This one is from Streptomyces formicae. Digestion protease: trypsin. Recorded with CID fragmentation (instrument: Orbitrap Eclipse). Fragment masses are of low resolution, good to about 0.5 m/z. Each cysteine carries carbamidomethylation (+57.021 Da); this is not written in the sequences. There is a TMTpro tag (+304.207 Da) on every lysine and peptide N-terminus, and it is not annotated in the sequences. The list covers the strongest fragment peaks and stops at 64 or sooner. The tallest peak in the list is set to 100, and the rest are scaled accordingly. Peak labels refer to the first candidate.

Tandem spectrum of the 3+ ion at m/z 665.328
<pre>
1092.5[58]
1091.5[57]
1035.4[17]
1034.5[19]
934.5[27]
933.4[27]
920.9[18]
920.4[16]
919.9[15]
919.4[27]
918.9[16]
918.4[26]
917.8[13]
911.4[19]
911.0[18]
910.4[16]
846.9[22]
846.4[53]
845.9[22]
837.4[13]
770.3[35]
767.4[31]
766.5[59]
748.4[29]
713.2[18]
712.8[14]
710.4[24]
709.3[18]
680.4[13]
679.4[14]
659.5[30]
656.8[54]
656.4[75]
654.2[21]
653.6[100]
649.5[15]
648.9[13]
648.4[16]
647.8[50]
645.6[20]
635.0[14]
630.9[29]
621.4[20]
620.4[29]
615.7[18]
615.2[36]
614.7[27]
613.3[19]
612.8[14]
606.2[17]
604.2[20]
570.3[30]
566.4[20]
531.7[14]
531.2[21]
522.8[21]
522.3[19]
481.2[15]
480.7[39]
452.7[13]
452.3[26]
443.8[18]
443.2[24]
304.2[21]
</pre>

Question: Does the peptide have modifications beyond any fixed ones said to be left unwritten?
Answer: None.

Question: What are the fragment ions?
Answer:
y2	304.2
b1	452.3
b6^2	480.7
b2	566.4
y4	570.3
b8^2	612.8
y10^2	615.2
b9^2	648.4
prec-H2O^3	659.5
b3	679.4
b4-H2O	748.4
b4	766.5
b4 iso1	767.4
y6	770.3
b12^2	846.4
b13^2	910.4
y7	933.4
y8	1034.5
y9	1091.5

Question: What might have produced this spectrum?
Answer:
1. FNLSHGTYAEHEER, 99%

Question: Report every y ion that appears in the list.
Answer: y2, y4, y6, y7, y8, y9 and y10.

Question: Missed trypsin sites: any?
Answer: Zero.